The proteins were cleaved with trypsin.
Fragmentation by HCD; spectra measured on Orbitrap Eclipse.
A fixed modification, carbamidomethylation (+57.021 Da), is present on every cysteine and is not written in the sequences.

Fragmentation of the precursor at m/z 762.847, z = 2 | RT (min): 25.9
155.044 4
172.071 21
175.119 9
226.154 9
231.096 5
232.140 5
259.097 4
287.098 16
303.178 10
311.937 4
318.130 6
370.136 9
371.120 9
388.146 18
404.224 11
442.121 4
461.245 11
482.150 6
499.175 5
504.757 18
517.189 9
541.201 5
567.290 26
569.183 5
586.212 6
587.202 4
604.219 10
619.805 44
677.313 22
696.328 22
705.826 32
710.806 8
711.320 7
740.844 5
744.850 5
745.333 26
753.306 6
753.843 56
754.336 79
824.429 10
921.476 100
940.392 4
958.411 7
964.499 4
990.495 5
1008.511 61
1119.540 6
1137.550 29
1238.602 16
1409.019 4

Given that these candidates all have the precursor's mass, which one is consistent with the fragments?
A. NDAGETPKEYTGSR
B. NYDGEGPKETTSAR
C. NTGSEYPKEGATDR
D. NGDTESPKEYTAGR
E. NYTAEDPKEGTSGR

D fits best.

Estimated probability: 99%
Labelled peaks: 155.044: b2-NH3 | 172.071: b2 | 175.119: y1 | 226.154: PK internal | 231.096: TE internal | 232.140: y2 | 287.098: b3 | 303.178: y3 | 318.130: TES internal | 370.136: b4-H2O | 371.120: b4-NH3 | 388.146: b4 | 404.224: y4 | 461.245: y8^2+ | 499.175: b5-H2O | 504.757: y9^2+ | 517.189: b5 | 567.290: y5 | 586.212: b6-H2O | 587.202: b6-NH3 | 604.219: b6 | 619.805: y11^2+ | 677.313: y12^2+ | 696.328: y6 | 705.826: y13^2+ | 753.843: precursor-H2O^2+ | 754.336: precursor-NH3^2+ | 824.429: y7 | 921.476: y8 | 940.392: b9-H2O | 958.411: b9 | 990.495: y9-H2O | 1008.511: y9 | 1119.540: y10-H2O | 1137.550: y10 | 1238.602: y11